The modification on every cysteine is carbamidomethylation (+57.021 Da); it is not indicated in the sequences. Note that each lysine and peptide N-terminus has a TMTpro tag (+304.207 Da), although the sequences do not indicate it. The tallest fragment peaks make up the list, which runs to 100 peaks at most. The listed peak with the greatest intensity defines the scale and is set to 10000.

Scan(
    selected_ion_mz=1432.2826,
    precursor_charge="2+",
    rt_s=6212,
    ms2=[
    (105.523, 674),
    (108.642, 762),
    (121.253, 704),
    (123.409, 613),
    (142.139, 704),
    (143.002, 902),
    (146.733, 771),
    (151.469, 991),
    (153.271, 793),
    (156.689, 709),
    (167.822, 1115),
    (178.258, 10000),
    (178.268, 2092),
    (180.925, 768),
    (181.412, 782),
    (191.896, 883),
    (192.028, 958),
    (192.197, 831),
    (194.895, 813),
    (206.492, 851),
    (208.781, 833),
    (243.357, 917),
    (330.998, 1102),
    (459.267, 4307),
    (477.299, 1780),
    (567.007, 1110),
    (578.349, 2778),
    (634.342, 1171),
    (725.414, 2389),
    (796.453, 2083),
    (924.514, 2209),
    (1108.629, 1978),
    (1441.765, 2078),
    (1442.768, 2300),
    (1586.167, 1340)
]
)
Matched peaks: y4 459.267; y13 1441.765; b2 +TA 477.299; b3 +T 578.349; b4 +F 725.414; b5 +A 796.453; b6 +Q 924.514; b8 +AL 1108.629; y13 isotope 1442.768
Best match: TATFAQALQSVPETQVSILDNGLR, probability 90%
Monoisotopic mass: 2862.5412 Da | Intensity explained: 40% | Cleavages seen: 8 of 23 | Protein match: Cytochrome b-c1 complex subunit 1, mitochondrial (Uqcrc1, Q9CZ13) | Order taken from the database: T1-A2, A7-L8, Q9-V11, P12-D20, N21-R24

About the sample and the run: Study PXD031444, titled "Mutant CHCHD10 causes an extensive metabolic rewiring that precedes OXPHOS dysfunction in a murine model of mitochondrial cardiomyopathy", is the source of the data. Sample organism: Mus musculus. Proteins were proteolysed with trypsin. Which instrument and fragmentation? Orbitrap Fusion Lumos and HCD.